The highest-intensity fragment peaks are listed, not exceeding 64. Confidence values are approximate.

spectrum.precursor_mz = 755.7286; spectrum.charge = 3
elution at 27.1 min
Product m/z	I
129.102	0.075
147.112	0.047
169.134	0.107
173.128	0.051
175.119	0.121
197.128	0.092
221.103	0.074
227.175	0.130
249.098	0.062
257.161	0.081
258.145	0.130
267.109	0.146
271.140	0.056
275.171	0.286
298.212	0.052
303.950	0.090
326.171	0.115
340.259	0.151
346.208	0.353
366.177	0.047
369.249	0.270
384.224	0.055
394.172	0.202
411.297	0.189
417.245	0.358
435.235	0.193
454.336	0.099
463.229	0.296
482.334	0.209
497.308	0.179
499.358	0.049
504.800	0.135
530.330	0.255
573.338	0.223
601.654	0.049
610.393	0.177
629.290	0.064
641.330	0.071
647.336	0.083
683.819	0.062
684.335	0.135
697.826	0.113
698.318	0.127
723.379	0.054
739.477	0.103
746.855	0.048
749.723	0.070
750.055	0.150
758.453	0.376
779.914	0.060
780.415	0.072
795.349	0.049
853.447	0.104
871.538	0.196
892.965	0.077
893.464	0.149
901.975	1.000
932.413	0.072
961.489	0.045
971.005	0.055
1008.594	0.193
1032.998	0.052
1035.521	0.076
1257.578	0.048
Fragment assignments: 175.12 y1, 573.34 y5, 758.45 y7, 871.54 y8, 1008.59 y9, 504.80 y9(2+), 779.91 y15(2+), 853.45 y16(2+), 901.98 y17(2+), 647.34 y18(3+), 723.38 y20(3+), 197.13 b2, 326.17 b3, 463.23 b4, 1257.58 b12, 629.29 b12(2+), 697.83 b13(2+), 892.97 y17-H2O(2+), 893.46 y17-NH3(2+), 961.49 y18-H2O(2+), 169.13 a2, 435.24 a4, 749.72 precursor-H2O(3+), 750.06 precursor-NH3(3+), 249.10 int(EH-H2O), 267.11 int(EH), 366.18 int(VEH), 780.42 y15(2+) iso1
Best hit: PVEHPFGGGNHQHIGKPSTIR
Conf.: 99%
Mods: none
Calculated mass: 2264.1563 Da
Precursor mass error: +3.4 ppm
Explained intensity: 49%
Cleavages seen: 11 of 20
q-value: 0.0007
Organism: Homo sapiens
Observed mass: 2264.164 Da
Residues the ladder does not order: G7-Q12, G15-K16, P17-I20

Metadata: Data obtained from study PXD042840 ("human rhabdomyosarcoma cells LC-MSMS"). Organism of origin: Homo sapiens. Experimental condition: strain: RD cell line; EV-A71 strain H; material: cells; medium: DMEM with 2% FBS; treatment: EV-A71 infection + vehicle (PBS); dose: MOI 0.01; time: 24 h. Protein cleavage by trypsin. Fragmentation by HCD; spectra measured on Q Exactive HF.